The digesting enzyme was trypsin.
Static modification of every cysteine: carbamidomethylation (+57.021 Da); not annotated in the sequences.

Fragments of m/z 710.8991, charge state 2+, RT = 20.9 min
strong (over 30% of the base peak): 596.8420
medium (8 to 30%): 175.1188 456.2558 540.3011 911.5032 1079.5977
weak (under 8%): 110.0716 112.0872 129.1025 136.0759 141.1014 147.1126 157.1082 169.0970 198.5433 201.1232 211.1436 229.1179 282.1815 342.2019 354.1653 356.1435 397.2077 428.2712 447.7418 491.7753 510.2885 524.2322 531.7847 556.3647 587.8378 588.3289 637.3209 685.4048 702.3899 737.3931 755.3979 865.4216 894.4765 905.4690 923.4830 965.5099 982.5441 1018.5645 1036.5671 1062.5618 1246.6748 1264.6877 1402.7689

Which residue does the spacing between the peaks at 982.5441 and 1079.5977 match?
The peaks are 97.0536 apart, matching proline (P) with residue mass 97.0528.

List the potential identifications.
- LDLPAPEEKPRR, very strong

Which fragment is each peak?
112.09 [Imm-R-NH3], 141.10 [int. PA-CO], 157.11 [y1-H2O], 169.10 [int. PA], 175.12 [y1], 201.12 [a2], 211.14 [int. LP], 229.12 [b2], 282.18 [int. LPA], 342.20 [b3], 356.14 [int. PEE], 397.21 [int. DLPA], 428.27 [y3], 447.74 [y7-NH3++], 456.26 [y7++], 491.78 [y8++], 510.29 [b5], 524.23 [int. PAPEE], 531.78 [y9-NH3++], 540.30 [y9++], 556.36 [y4], 587.84 [y10-H2O++], 588.33 [y10-NH3++], 596.84 [y10++], 685.40 [y5], 702.39 [precursor-NH3++], 737.39 [int. PEEKPR], 865.42 [b8], 894.48 [y7-NH3], 911.50 [y7], 965.51 [y8-NH3], 982.54 [y8], 1062.56 [y9-NH3], 1079.60 [y9], 1246.67 [b11]

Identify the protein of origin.
Heat shock protein Hsp88 (SMACR_01721, A0A8S8ZYJ1), residues 185 to 196.

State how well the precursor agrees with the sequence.
m/z calculated: 710.8990. Resulting error: +0.2 ppm.

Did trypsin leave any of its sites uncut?
Total missed: 1 (after R11).

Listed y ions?
y1, y3, y4, y5, y7, y8, y9 and y10.